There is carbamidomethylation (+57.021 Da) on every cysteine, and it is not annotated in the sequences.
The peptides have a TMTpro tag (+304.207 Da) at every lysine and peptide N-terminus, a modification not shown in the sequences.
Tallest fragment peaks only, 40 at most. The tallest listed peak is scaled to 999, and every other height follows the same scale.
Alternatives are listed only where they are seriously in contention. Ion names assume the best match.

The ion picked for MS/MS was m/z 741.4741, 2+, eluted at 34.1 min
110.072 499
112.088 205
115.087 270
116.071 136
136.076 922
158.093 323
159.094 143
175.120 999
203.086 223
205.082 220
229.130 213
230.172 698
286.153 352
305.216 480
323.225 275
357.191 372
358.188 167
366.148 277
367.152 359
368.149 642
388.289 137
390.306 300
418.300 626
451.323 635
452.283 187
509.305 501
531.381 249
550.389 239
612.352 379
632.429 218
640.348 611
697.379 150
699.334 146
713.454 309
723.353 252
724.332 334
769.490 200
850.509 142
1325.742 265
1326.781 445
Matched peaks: 110.072 [H immonium], 136.076 [Y immonium], 305.216 [intact tag], 390.306 [a1], 418.300 [b1], 451.323 [y1], 531.381 [b2], 550.389 [y2], 632.429 [b3], 713.454 [y3], 769.490 [b4], 850.509 [y4]
Call: LLTHYVK (very strong, 99%)
Modified residues: only the fixed ones
Theoretical neutral mass: 1480.9263 Da
Mass error: +5.0 ppm
Share of listed intensity explained: 34%
Bond coverage: 6 of 6
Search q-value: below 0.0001
Source protein: Vacuolar protein sorting-associated protein 51 homolog (Vps51, Q3UVL4)
Organism: Mus musculus

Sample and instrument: Organism: Mus musculus. Medial prefrontal cortex lysed in SDS buffer with protease inhibitors, reduced with DTT, alkylated with iodoacetamide, acetone precipitated, digested, TMT labelled; LC-MS/MS on Orbitrap Fusion Lumos. The sample: material: medial prefrontal cortex. The proteins underwent trypsin digestion. Instrument = Orbitrap Fusion Lumos.